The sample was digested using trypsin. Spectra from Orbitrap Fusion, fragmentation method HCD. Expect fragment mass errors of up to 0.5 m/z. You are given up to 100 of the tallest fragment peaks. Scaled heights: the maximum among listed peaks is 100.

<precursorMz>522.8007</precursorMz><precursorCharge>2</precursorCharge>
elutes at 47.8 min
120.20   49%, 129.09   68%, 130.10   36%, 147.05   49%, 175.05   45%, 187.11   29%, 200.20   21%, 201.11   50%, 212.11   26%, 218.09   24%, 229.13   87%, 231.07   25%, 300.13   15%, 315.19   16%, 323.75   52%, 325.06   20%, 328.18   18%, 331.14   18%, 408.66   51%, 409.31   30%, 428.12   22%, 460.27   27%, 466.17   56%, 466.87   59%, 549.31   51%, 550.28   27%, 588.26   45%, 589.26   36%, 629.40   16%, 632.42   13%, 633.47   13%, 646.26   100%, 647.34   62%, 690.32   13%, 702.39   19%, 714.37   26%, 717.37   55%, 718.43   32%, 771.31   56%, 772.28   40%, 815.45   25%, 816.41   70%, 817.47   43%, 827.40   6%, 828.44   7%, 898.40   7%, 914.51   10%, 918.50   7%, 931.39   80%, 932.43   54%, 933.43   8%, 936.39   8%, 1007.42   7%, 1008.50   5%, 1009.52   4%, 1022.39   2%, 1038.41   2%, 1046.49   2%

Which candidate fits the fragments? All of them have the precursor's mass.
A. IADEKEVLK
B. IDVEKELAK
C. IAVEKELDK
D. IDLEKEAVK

The answer is B.

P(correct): 99%
Fragment matches:
y(1)-H2O	129.09
y(1)	147.05
a(2)	201.11
y(2)	218.09
b(2)	229.13
y(4)²⁺	231.07
a(3)	300.13
b(3)	328.18
y(3)	331.14
y(7)²⁺	408.66
y(4)	460.27
y(8)²⁺	466.17
y(5)	588.26
b(6)	714.37
y(6)	717.37
y(6) M+1	718.43
y(7)	816.41
y(7) M+1	817.47
b(7)	827.40
b(8)	898.40
y(8)-NH3	914.51
y(8)	931.39
y(8) M+1	932.43